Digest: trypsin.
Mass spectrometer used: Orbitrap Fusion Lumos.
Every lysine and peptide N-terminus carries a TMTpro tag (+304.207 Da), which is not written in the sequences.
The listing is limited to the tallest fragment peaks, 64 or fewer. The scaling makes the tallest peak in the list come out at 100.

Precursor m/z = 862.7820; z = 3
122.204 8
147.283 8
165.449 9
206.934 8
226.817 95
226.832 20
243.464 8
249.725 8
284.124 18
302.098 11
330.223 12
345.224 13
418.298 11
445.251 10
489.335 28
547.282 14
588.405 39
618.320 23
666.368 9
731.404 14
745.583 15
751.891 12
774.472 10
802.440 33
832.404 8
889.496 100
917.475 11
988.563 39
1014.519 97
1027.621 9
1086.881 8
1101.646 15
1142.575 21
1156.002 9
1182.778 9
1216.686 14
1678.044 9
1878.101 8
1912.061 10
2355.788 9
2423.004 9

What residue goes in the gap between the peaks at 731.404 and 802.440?
The match is alanine (A): gap 71.036, residue mass 71.037.

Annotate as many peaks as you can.
ion	m/z
int APD	284.12
int ADD	302.10
y3	345.22
b1	418.30
b2	489.34
y5	547.28
b3	588.41
y6	618.32
y7	731.40
b5	774.47
y8	802.44
b6	889.50
y9	917.48
b7	988.56
y10	1014.52
b8	1101.65
y12	1142.58

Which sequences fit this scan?
LAVADDVIDNNGAPDAIASDVAR
Reliability: 99%